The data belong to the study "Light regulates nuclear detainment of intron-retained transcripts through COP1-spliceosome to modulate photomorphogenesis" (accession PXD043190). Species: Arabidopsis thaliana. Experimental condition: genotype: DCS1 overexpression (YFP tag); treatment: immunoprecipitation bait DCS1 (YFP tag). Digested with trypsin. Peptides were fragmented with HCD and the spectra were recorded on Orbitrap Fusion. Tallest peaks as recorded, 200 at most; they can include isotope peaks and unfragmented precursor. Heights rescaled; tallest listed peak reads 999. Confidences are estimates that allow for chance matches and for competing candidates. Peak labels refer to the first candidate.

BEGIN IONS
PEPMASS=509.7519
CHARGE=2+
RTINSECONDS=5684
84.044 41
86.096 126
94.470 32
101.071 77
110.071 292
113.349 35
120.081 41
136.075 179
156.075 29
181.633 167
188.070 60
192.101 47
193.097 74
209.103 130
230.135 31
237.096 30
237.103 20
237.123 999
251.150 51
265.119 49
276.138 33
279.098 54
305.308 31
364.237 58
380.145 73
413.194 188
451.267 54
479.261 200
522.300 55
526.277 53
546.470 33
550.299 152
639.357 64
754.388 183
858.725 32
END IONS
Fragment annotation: 276.14 y2+, 413.19 y3+, 526.28 y4+, 639.36 y5+, 754.39 y6+, 265.12 b2+, 380.15 b3+, 237.12 a2+, 209.10 int. HA, 251.15 int. LH, 279.10 int. YD, 479.26 int. DLLH, 86.10 imm L/I, 110.07 imm H, 136.08 imm Y
Matches:
1. TYDLLHAW - 99%
Formula: C49H67N11O13
Bonds covered: 5 of 7
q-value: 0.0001
Specificity: one end was not made by the enzyme